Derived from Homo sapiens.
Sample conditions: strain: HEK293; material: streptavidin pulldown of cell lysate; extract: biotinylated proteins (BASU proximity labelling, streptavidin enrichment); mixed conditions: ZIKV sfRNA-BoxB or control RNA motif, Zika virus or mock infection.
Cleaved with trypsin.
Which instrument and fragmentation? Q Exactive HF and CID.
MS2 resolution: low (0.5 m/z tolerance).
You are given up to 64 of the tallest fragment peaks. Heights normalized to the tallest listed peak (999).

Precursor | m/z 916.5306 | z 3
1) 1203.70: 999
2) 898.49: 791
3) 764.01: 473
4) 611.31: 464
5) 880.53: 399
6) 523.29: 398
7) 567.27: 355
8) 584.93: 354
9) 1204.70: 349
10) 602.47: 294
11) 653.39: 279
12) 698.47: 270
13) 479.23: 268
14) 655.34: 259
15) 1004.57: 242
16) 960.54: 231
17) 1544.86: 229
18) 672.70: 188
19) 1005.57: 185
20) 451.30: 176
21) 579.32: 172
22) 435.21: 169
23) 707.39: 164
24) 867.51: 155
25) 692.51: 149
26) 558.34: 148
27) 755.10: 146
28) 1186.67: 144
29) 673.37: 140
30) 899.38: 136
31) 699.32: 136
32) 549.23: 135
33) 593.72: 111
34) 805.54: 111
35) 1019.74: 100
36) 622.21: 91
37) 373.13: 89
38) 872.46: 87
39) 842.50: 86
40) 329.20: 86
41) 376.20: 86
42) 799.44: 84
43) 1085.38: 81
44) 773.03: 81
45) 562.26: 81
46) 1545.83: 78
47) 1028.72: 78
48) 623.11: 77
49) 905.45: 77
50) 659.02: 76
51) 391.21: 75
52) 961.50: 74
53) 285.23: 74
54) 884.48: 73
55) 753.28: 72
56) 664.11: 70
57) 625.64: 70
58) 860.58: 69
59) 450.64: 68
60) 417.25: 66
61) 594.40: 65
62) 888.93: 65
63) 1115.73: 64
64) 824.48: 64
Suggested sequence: (+304.21)-APLNVTNTAGTSLPSVDLLQK(+304.21), probability 99%
PTMs: a TMTpro tag on the N-terminus and a TMTpro tag on K21 | Monoisotopic mass: 2746.5726 Da | Matched intensity: 41% | Backbone bonds with an ion: 12 of 20 | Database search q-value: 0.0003 | Protein match: mRNA-decapping enzyme 1A (DCP1A, Q9NPI6) | Location: 377-397 | Neutral mass: 2746.570 Da | Order not fixed by the main ion series: P2-V5, T6-N7, A9-G10, P14-D17
Ion assignments: 1203.70 -> y8; 764.01 -> b13-H2O^2+; 1204.70 -> y8 13C; 602.47 -> y8^2+; 1544.86 -> b13; 672.70 -> b11^2+; 451.30 -> y1; 579.32 -> y2; 707.39 -> b12-H2O^2+; 867.51 -> y14^2+; 692.51 -> y3; 558.34 -> a3; 1186.67 -> b9 or y20^2+; 805.54 -> y4; 1019.74 -> y6 or b18-H2O^2+; 622.21 -> b10^2+; 376.20 -> b1; 799.44 -> b5; 1085.38 -> b19^2+; 562.26 -> y2-NH3; 1545.83 -> b13 13C; 1028.72 -> b18^2+; 905.45 -> b16-H2O^2+; 659.02 -> y9^2+; 753.28 -> y11^2+; 1115.73 -> b8